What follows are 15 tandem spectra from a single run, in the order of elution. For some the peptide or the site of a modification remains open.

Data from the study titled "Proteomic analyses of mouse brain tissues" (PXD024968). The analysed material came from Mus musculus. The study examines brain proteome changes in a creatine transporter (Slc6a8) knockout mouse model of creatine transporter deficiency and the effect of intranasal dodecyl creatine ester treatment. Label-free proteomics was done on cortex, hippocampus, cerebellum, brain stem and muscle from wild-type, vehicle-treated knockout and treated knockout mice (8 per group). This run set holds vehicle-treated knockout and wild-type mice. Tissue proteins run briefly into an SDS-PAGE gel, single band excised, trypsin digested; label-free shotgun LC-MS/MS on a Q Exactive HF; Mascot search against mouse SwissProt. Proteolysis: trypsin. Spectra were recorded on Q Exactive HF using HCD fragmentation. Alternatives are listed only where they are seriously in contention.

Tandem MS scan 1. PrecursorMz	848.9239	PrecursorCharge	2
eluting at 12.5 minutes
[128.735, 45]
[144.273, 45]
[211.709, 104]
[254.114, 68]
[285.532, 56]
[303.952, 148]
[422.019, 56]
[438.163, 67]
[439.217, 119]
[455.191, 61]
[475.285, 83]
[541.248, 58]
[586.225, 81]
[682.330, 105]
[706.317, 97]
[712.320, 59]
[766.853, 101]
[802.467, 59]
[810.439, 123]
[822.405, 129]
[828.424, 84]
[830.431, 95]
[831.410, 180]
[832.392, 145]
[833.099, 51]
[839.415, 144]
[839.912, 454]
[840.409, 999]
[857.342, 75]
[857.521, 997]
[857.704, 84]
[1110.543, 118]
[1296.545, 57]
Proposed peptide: QAASDIHYKKDYEK isolated at M+1
Estimated confidence: 85%
Lower-ranked matches: another sequence or form - 15%
Modifications: none; Chemical formula: C75H114N20O25; Calculated monoisotopic mass: 1694.8264 Da; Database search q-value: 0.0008
Peak identities: [(840.409, "precursor-17^2 13C"), (839.912, "precursor-17^2"), (839.415, "precursor-18^2"), (810.439, "y6"), (439.217, "y3"), (1110.543, "y8"), (682.330, "y5"), (766.853, "b13-17^2"), (706.317, "b7-17"), (254.114, "b3-17"), (455.191, "b5-18")]

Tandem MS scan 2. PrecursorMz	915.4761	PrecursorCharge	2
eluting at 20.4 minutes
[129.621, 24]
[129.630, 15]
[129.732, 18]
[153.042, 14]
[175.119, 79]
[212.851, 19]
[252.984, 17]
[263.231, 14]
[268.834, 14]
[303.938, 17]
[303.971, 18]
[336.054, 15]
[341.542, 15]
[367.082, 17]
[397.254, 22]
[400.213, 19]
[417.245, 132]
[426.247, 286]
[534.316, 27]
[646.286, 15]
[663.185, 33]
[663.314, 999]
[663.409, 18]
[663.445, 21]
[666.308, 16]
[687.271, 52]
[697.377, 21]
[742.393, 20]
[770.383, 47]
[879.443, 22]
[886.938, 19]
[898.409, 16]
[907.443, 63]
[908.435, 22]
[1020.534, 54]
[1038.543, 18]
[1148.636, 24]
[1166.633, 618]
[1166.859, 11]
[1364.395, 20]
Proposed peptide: ERPSGSRHYERSVIR isolated at M+1
Estimated confidence: 30%
Lower-ranked matches: another sequence or form - 70%
Peak identities: [(175.119, "y1"), (907.443, "b8"), (770.383, "b7"), (742.393, "a7")]

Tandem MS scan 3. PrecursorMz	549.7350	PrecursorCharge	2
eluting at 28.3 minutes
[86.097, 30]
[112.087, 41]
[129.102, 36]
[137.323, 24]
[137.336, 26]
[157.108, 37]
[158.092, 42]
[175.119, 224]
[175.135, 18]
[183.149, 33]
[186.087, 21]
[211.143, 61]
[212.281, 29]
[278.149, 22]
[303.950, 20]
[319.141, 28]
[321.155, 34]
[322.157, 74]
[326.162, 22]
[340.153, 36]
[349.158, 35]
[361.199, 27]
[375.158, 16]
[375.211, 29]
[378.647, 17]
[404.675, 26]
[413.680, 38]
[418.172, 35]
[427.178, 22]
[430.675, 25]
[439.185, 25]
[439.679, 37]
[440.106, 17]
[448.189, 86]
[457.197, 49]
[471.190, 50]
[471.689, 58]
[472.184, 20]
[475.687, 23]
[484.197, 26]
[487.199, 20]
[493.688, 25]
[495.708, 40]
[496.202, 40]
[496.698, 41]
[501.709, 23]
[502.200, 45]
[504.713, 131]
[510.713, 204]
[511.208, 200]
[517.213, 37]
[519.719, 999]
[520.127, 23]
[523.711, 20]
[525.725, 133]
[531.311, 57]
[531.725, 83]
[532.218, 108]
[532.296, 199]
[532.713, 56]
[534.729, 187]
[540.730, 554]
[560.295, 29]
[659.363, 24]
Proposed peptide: ANSEVAQWR, carrying a calcium ion in place of two protons (+37.947 Da) at an undetermined site
Estimated confidence: 60%
Lower-ranked matches: another sequence or form - 40%
Peak identities: [(540.730, "precursor-18^2"), (175.119, "y1"), (448.189, "y7-18^2"), (457.197, "y7^2"), (158.092, "a2"), (112.087, "immonium R-17"), (413.680, "y6^2"), (157.108, "y1-18"), (560.295, "y4"), (361.199, "y2"), (404.675, "y6-18^2"), (659.363, "y5"), (186.087, "b2"), (440.106, "b4")]

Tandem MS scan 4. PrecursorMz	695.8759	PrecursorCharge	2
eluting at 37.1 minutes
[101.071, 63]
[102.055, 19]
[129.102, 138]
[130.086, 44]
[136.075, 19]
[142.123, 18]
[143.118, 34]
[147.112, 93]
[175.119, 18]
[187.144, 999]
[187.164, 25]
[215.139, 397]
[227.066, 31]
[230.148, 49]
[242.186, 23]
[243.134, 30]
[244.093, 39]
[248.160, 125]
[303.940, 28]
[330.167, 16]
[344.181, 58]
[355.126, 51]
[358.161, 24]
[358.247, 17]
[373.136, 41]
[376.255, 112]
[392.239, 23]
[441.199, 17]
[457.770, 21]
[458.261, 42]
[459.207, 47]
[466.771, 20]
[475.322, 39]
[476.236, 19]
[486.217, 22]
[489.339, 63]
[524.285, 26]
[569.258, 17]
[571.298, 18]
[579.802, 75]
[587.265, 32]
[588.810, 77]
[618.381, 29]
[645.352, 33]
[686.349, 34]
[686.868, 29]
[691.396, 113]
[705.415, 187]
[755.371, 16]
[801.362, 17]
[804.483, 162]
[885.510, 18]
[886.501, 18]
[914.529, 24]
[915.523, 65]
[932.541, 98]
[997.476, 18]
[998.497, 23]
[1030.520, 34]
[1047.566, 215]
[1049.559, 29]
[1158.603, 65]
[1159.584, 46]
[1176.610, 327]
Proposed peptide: TLEDQVSELKTK
Estimated confidence: 90%
Modifications: none; Chemical formula: C59H103N15O23; Calculated monoisotopic mass: 1389.7351 Da; Precursor error: +1.5 ppm
Peak identities: [(187.144, "a2"), (215.139, "b2"), (1176.610, "y10"), (1047.566, "y9"), (705.415, "y6"), (804.483, "y7"), (129.102, "y1-18"), (248.160, "y2"), (376.255, "y3"), (932.541, "y8"), (147.112, "y1"), (588.810, "y10^2"), (579.802, "y10-18^2"), (1158.603, "y10-18"), (101.071, "immonium Q"), (489.339, "y4"), (344.181, "b3"), (355.126, "internal EDQ-18"), (230.148, "y2-18"), (459.207, "b4"), (1159.584, "y10-17"), (130.086, "y1-17"), (458.261, "y8-17^2"), (373.136, "internal EDQ"), (244.093, "internal DQ"), (645.352, "y11^2"), (587.265, "b5"), (243.134, "internal LE"), (618.381, "y5"), (686.868, "precursor-18^2"), (524.285, "y9^2"), (358.161, "internal LED"), (914.529, "y8-18"), (242.186, "internal LK"), (486.217, "internal LEDQ"), (457.770, "y8-18^2"), (466.771, "y8^2"), (102.055, "immonium E"), (997.476, "b9-18"), (569.258, "b5-18"), (358.247, "y3-18"), (441.199, "b4-18"), (330.167, "internal SEL")]

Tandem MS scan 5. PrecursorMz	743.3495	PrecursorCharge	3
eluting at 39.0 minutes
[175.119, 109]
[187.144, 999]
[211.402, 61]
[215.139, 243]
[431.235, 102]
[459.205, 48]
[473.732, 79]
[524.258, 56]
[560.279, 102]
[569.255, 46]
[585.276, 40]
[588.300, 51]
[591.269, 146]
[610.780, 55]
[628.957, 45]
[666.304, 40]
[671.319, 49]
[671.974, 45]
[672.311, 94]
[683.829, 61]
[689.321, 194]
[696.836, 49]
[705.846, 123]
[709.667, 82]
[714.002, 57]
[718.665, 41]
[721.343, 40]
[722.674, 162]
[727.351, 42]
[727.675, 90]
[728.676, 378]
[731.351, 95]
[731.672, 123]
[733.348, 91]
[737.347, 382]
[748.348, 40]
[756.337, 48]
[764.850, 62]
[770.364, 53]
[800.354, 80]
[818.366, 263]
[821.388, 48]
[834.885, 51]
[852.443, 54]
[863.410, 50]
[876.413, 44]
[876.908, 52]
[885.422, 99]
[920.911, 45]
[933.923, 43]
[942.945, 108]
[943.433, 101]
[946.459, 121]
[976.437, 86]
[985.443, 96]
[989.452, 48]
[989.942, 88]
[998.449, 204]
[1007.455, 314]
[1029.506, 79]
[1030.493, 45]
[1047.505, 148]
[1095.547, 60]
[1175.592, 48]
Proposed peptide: TLEDQLSEVKTKEEEQQR with a calcium ion in place of two protons (+37.947 Da) (unlocalised)
Estimated confidence: 90%
Peak identities: [(187.144, "a2"), (737.347, "precursor-18^3"), (1007.455, "y16^2"), (818.366, "y6"), (215.139, "b2"), (998.449, "y16-18^2"), (689.321, "y5"), (1047.505, "y8"), (591.269, "b10^2"), (705.846, "b12^2"), (946.459, "y7"), (175.119, "y1"), (942.945, "y15^2"), (560.279, "y4"), (431.235, "y3"), (885.422, "y14^2"), (672.311, "y16^3 13C"), (709.667, "y17^3"), (800.354, "y6-18"), (1029.506, "y8-18"), (473.732, "y7^2"), (764.850, "y12^2"), (524.258, "y8^2"), (770.364, "b13^2"), (876.908, "y14-17^2"), (834.885, "b14^2"), (588.300, "y9^2"), (671.319, "y5-18"), (696.836, "b12-18^2"), (459.205, "b4"), (1175.592, "y9"), (821.388, "y13^2"), (756.337, "y12-17^2"), (569.255, "b5-18"), (628.957, "y15^3"), (671.974, "y16^3"), (876.413, "y14-18^2"), (933.923, "y15-18^2")]

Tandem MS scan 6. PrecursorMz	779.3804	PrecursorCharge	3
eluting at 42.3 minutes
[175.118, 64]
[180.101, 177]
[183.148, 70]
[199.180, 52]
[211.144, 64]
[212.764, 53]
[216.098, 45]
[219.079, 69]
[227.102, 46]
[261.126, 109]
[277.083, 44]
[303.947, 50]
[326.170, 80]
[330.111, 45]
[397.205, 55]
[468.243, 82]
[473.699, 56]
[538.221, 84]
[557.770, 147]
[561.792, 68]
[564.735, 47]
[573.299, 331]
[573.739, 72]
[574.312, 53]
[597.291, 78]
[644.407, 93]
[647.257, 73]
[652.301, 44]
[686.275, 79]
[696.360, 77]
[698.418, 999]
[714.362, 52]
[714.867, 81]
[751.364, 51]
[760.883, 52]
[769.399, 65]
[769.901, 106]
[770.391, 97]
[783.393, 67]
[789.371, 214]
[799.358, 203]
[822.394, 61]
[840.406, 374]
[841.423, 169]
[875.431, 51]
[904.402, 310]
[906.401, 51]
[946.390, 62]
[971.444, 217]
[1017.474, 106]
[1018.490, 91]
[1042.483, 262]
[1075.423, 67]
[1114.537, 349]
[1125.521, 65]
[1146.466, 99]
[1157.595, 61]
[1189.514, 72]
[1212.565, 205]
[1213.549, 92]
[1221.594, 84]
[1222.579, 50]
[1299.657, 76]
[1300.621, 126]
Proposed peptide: IM(ox)AQNKYGIGEPLDSEPETAR isolated at M+1
Estimated confidence: 85%
Lower-ranked matches: another sequence or form - 15%
Modifications: oxidation on M2; Chemical formula: C99H159N27O36S; Calculated monoisotopic mass: 2334.1162 Da; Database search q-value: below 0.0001
Peak identities: [(1114.537, "y10"), (573.299, "y5"), (904.402, "y8"), (789.371, "y7"), (557.770, "y10^2"), (261.126, "b2"), (1017.474, "y9"), (1018.490, "b9-17"), (1221.594, "b11"), (326.170, "internal PLD"), (175.118, "y1"), (1157.595, "b11-64"), (397.205, "internal IGEP")]

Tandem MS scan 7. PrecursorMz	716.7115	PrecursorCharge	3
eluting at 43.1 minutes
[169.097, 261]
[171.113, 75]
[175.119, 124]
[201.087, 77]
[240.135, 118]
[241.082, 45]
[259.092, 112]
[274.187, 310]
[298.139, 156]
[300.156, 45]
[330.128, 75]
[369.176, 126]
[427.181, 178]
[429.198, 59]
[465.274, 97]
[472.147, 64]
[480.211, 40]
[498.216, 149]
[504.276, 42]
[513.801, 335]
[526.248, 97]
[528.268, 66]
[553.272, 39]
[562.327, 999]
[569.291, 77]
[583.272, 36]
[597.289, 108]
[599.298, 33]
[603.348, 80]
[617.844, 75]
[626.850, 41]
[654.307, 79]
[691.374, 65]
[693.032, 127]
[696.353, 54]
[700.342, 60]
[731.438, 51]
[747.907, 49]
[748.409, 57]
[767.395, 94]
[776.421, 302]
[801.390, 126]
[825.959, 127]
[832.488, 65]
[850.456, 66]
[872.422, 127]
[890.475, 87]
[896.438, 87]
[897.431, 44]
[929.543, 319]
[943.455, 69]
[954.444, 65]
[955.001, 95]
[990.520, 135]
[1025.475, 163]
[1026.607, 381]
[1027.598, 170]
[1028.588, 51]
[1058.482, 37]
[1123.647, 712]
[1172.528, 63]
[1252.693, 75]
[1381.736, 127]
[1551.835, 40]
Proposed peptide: unidentified

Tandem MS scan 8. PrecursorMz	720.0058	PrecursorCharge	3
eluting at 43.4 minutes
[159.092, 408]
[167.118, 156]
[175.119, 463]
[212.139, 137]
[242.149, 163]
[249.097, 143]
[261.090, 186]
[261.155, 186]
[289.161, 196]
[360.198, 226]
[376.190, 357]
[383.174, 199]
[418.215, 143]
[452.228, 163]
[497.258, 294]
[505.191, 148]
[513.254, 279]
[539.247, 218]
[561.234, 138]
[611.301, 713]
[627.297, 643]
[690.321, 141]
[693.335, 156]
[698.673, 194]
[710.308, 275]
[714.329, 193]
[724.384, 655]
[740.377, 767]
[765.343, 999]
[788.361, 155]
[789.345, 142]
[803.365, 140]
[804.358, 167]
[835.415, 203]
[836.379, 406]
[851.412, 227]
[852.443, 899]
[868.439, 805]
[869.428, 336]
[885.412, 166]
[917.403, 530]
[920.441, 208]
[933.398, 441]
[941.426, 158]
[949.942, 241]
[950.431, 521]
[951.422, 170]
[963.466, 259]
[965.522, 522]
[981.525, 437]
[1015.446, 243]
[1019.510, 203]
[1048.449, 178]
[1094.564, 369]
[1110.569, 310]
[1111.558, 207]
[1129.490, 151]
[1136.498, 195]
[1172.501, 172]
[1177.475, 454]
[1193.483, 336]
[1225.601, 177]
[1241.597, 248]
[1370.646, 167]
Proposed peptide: KMEGDLNEMEIQLNHSNR
Estimated confidence: 60%
Lower-ranked matches: KMEGDLNEM(ox)EIQLNHANR - 30%; another sequence or form - 10%
Peak identities, assuming the first: [(868.439, "y7"), (740.377, "y6"), (627.297, "y5"), (917.403, "b8"), (175.119, "y1"), (1177.475, "b10"), (981.525, "y8"), (376.190, "y3"), (1110.569, "y9"), (513.254, "y4"), (1241.597, "y10"), (1015.446, "y17^2"), (949.942, "y16^2"), (851.412, "y7-17"), (289.161, "y2"), (714.329, "precursor-17^3"), (1048.449, "b9"), (1370.646, "y11"), (885.412, "y15^2"), (452.228, "internal LNHS"), (941.426, "y16-17^2"), (788.361, "b7"), (561.234, "b5")]

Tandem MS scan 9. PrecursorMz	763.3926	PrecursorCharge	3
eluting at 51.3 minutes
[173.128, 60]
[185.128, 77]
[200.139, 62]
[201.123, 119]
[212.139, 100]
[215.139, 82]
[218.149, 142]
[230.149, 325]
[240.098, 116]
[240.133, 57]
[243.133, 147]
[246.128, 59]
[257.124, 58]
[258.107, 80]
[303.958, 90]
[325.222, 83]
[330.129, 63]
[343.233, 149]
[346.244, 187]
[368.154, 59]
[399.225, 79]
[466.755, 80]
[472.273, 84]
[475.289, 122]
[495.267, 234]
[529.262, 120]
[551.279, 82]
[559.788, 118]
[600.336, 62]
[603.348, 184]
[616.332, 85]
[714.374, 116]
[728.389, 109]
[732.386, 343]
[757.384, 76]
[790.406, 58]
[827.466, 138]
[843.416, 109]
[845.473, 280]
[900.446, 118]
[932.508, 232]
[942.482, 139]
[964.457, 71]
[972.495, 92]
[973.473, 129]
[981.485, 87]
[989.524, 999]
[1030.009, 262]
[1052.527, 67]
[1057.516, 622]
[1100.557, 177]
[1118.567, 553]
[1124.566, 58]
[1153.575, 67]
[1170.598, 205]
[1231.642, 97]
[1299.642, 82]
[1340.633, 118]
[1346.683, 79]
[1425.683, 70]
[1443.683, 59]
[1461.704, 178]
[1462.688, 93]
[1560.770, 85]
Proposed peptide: no reliable match

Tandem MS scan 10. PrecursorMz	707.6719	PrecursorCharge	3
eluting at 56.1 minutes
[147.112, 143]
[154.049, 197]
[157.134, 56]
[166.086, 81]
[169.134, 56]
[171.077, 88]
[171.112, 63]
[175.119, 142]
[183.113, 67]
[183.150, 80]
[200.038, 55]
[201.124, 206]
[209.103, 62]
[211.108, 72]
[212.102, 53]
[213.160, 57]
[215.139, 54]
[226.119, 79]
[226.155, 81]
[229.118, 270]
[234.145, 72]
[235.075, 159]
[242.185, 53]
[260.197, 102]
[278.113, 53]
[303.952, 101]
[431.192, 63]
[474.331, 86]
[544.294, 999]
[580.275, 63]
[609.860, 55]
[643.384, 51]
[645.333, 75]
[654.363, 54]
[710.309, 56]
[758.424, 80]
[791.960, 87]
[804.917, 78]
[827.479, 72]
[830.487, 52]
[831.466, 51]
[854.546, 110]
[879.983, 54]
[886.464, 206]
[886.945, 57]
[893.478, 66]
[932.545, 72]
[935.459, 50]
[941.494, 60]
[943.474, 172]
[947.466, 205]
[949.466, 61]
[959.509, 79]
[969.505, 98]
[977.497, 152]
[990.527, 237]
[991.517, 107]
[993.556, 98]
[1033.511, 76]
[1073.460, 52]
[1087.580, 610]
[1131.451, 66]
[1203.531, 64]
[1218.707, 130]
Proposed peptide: SM(ox)NYC(cam)ETPKYQLDTLLK isolated at M+1
Estimated confidence: 98%
Modifications: oxidation on M2 and carbamidomethylation on C5; Chemical formula: C92H146N22O31S2; Calculated monoisotopic mass: 2118.9966 Da; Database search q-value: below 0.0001
Peak identities: [(886.464, "y14^2"), (943.474, "y15^2"), (235.075, "b2"), (147.112, "y1"), (1218.707, "y10"), (260.197, "y2"), (993.556, "y8"), (171.077, "b2-64"), (474.331, "y4"), (804.917, "y13^2"), (609.860, "y10^2"), (242.185, "y2-18"), (830.487, "y7")]

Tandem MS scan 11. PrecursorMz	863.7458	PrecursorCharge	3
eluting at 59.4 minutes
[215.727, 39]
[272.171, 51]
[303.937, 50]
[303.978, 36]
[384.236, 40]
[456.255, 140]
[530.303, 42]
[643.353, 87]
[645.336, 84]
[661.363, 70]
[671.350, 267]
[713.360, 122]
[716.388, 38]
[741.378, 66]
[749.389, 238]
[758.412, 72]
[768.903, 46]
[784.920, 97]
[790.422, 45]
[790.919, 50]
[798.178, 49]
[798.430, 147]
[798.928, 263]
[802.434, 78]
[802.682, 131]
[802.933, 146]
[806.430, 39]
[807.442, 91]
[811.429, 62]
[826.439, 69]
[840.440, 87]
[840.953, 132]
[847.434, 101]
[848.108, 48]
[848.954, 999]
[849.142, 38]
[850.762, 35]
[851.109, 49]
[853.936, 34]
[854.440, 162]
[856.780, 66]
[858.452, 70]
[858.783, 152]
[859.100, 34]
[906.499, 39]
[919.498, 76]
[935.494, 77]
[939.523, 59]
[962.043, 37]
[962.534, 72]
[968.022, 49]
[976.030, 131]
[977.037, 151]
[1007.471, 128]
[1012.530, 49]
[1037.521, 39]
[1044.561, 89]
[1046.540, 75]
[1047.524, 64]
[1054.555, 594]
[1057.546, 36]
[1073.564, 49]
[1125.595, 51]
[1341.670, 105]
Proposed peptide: TAPSTAVIHVEDC(cam)TVC(cam)WNTATVR isolated at M+1
Estimated confidence: 60%
Lower-ranked matches: another sequence or form - 40%
Peak identities: [(1007.471, "y8"), (847.434, "y7"), (643.353, "y6-18"), (661.363, "y6"), (530.303, "y5-17")]

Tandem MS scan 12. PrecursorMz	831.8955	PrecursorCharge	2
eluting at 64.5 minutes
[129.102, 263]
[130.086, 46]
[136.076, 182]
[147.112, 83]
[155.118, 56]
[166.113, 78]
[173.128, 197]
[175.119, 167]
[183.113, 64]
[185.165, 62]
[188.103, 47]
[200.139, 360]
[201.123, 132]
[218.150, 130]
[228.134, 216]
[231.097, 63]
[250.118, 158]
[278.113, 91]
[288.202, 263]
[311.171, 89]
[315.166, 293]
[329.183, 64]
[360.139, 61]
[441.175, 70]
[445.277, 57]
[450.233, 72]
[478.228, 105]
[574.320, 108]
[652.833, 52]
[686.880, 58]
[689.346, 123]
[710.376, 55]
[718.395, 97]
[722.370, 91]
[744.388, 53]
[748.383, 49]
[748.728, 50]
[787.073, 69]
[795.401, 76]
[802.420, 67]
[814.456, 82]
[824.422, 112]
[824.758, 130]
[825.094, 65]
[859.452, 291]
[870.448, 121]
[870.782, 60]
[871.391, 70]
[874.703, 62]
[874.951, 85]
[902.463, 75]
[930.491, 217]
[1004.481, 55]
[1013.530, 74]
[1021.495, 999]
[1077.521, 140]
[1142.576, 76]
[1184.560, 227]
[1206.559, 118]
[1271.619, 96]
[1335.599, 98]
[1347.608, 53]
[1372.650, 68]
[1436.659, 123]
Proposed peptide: SINYYPESASFDLR isolated at M+1
Estimated confidence: 99%
Modifications: none; Chemical formula: C75H108N18O25; Calculated monoisotopic mass: 1660.7733 Da; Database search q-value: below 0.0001
Peak identities: [(1021.495, "y9"), (315.166, "b3"), (288.202, "y2"), (1184.560, "y10"), (173.128, "a2"), (136.076, "immonium Y"), (175.119, "y1"), (201.123, "b2"), (478.228, "b4"), (795.401, "y7"), (450.233, "a4"), (441.175, "internal NYY"), (183.113, "b2-18"), (1347.608, "y11")]

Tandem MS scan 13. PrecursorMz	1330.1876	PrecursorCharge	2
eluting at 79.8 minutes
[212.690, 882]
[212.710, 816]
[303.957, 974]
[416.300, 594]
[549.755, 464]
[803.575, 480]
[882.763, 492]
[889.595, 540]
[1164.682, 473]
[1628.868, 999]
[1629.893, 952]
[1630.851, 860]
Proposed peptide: APC(cam)SVSVLDTPGPPINFVFEDIRK isolated at M+1
Estimated confidence: 60%
Lower-ranked matches: another sequence or form - 40%
Peak identities: [(1628.868, "y14"), (416.300, "y3")]

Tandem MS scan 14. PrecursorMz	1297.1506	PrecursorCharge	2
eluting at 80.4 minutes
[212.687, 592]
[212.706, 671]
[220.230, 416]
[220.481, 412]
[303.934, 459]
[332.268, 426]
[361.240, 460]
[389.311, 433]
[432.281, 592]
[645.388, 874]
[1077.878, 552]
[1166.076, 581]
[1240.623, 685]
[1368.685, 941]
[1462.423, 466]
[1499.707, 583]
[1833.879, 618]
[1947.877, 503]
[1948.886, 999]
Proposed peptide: DGVLLRDDENLQMSFVDNVATLK isolated at M+1
Estimated confidence: 90%
Modifications: none; Chemical formula: C111H182N30O39S; Calculated monoisotopic mass: 2591.2901 Da; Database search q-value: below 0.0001
Peak identities: [(1948.886, "b17 13C"), (1368.685, "b12"), (645.388, "y6"), (1240.623, "b11"), (432.281, "y4"), (1499.707, "b13"), (1947.877, "b17"), (361.240, "y3")]

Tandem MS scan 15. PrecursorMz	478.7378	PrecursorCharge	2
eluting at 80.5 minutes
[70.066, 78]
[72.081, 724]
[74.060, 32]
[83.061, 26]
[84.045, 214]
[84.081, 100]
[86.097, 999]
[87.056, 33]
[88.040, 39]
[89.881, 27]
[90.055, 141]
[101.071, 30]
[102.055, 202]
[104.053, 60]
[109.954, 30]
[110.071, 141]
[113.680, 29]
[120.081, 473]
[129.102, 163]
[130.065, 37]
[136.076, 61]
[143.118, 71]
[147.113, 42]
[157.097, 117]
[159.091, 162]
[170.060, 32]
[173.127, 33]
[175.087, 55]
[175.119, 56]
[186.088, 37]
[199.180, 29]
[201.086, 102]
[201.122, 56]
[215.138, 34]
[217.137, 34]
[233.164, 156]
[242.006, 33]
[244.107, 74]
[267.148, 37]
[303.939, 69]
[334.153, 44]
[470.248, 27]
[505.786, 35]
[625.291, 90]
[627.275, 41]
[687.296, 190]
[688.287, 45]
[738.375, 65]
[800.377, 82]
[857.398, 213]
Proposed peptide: VGLGFELEA with a sodium ion in place of a proton (+21.982 Da) (unlocalised)
Estimated confidence: 90%
Peak identities: [(86.097, "immonium L/I"), (72.081, "immonium V"), (120.081, "immonium F"), (84.045, "immonium E-18"), (857.398, "y8"), (102.055, "immonium E"), (687.296, "y6"), (129.102, "a2"), (90.055, "y1"), (157.097, "b2"), (201.086, "y2-18"), (625.291, "b6"), (800.377, "y7"), (738.375, "b7")]